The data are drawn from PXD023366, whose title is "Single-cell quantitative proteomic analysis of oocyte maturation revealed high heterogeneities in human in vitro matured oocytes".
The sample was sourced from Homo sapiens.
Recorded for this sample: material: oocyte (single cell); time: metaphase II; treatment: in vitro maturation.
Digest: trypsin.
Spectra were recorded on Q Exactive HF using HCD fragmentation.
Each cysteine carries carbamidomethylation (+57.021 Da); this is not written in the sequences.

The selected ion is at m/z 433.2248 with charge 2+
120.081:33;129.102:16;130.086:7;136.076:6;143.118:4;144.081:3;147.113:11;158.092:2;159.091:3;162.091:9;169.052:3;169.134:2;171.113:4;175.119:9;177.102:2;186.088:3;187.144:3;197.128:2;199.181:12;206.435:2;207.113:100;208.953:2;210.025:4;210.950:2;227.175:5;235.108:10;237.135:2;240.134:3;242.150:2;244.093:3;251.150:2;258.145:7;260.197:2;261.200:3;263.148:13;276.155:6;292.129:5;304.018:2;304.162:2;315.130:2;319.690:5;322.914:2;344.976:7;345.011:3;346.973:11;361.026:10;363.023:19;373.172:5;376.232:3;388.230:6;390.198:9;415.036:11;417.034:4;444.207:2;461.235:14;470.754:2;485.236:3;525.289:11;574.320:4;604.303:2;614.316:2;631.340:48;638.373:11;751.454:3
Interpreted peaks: 120.08 (Imm-F), 129.10 (y1-H2O), 130.09 (y1-NH3), 143.12 (int(GL-CO)), 147.11 (y1), 158.09 (int(AN-CO)), 171.11 (int(GL)), 186.09 (int(AN)), 207.11 (a2), 235.11 (b2), 242.15 (int(GLA)), 244.09 (int(NE)), 258.15 (y2-H2O), 276.16 (y2), 292.13 (b3), 315.13 (int(ANE)), 373.17 (y3-NH3), 390.20 (y3), 444.21 (y4-NH3), 461.24 (y4), 574.32 (y5), 614.32 (y6-NH3), 631.34 (y6)
Candidate sequences: {"SFGLANEK": "99%"}
Modified residues: none
Calculated monoisotopic mass: 864.4341 Da
Share of listed intensity explained: 58%
Backbone bonds with an ion: 6 of 7
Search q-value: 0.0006
Protein match: NACHT, LRR and PYD domains-containing protein 2 (NLRP2, Q9NX02)
Residues: 557-564
Neutral mass: 864.435 Da
Specificity: one end was not made by the enzyme
Stretches of unproven order: S1-F2